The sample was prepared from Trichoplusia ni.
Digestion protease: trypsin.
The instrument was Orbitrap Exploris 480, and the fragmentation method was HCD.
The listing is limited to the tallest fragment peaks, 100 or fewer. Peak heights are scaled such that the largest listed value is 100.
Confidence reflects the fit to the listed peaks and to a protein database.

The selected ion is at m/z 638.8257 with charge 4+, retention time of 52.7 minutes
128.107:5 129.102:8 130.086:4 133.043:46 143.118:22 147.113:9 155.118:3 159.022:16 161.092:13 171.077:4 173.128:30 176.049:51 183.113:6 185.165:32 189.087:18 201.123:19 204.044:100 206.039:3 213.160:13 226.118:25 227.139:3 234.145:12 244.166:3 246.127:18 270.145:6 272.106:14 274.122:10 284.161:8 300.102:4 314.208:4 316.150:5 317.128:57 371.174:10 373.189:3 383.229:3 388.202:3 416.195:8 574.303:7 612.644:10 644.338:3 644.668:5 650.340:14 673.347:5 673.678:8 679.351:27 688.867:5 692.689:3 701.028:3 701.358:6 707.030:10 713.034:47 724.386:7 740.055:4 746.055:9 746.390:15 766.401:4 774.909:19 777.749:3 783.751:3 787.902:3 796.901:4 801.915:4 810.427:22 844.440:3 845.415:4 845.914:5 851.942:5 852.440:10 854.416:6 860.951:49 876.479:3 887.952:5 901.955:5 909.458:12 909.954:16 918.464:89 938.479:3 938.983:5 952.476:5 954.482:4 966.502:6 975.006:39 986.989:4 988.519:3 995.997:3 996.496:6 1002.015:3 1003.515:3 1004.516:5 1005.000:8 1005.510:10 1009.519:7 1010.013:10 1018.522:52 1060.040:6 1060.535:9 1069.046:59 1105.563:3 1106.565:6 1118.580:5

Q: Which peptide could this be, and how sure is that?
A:
#1 (+43.01)-C(+57.02)LVTSLDTATAGHGRRTQHNVSK, good

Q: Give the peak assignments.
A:
- b_1, 204.04
- y_17++, 918.46
- y_20++, 1069.05
- b_2, 317.13
- y_19++, 1018.52
- a_1, 176.05
- y_16++, 860.95
- y_20+++, 713.03
- imm(C(cam)), 133.04
- y_18++, 975.01
- LV-CO internal, 185.17
- VT-CO internal, 173.13
- y_19+++, 679.35
- y_15++, 810.43
- y_14++, 774.91
- VT internal, 201.12
- TS internal, 189.09
- y_17-NH3++, 909.95
- y_21+++ isotope, 746.39
- y_18+++, 650.34
- TS-CO internal, 161.09
- LV internal, 213.16
- y_2, 234.15
- y_17-H2O++, 909.46
- y_16-NH3++, 852.44
- y_19-NH3++, 1010.01
- y_17+++, 612.64
- y_20-NH3++, 1060.54
- y_21+++, 746.06
- y_1, 147.11
- b_3, 416.20
- y_1-H2O, 129.10
- y_19-H2O++, 1009.52
- y_16+++, 574.30
- y_13++, 724.39
- y_20-H2O++, 1060.04
- y_18-NH3++, 966.50
- VT-H2O internal, 183.11
- y_21++, 1118.58
- y_16-H2O++, 851.94
- y_12++, 688.87
- SLD internal, 316.15
- y_14-NH3++, 766.40
- y_15-NH3++, 801.92
- y_1-NH3, 130.09
- TS-H2O internal, 171.08
- LVT internal, 314.21
- a_3, 388.20
- y_22+++, 783.75

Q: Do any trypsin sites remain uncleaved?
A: Uncut after R15 and R16; total 2.

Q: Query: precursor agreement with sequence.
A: The m/z calculates to 638.8241, so the error is +2.5 ppm.